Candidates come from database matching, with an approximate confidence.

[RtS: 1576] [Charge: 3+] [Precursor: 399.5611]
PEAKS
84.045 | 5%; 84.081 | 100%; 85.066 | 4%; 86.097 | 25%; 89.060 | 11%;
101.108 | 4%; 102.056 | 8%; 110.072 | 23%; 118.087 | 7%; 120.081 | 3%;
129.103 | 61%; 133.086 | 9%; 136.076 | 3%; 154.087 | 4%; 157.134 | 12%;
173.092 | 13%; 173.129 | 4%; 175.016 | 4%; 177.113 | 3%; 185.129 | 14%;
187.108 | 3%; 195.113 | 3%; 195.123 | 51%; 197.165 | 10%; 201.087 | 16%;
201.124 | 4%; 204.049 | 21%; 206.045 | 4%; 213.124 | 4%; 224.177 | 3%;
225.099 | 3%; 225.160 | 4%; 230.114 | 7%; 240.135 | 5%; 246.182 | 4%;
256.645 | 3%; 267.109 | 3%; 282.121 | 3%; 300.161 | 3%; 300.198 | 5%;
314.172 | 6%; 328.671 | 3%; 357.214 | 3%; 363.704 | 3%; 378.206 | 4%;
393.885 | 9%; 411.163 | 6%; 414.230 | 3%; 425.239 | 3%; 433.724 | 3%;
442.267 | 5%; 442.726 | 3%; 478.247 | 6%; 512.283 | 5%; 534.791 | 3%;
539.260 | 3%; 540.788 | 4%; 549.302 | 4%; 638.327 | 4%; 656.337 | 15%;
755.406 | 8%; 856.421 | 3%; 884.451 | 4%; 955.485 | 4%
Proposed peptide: KLAEVGSHEKV - high
Modifications: none | Monoisotopic mass: 1195.6561 Da | Error: +4.5 ppm | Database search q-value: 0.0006 | Neutral mass: 1195.661 Da | Stretches of unproven order: H8-E9
Annotation: {"84.045": "E-H2O immonium", "84.081": "K-NH3 immonium", "86.097": "L/I immonium", "101.108": "a1", "102.056": "E immonium", "110.072": "H immonium", "118.087": "y1", "213.124": "b4-NH3 2+", "224.177": "b2-H2O", "225.160": "b2-NH3", "246.182": "y2", "256.645": "y4 2+", "282.121": "internal GSH", "300.161": "y5 2+", "314.172": "internal LAE", "328.671": "y6 2+", "357.214": "y3-H2O", "378.206": "y7 2+", "393.885": "precursor-NH3 3+", "411.163": "internal GSHE", "425.239": "b4-NH3", "433.724": "y8-H2O 2+", "442.267": "b4", "442.726": "y8 2+", "478.247": "y9 2+", "512.283": "y4", "534.791": "y10 2+", "638.327": "y6-H2O", "656.337": "y6", "755.406": "y7", "884.451": "y8", "955.485": "y9"}

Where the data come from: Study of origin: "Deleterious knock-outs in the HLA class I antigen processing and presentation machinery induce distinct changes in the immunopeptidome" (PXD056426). Biological source: Homo sapiens. The experiment did not involve protease digestion of the sample. The instrument was Q Exactive HF, and the fragmentation method was HCD.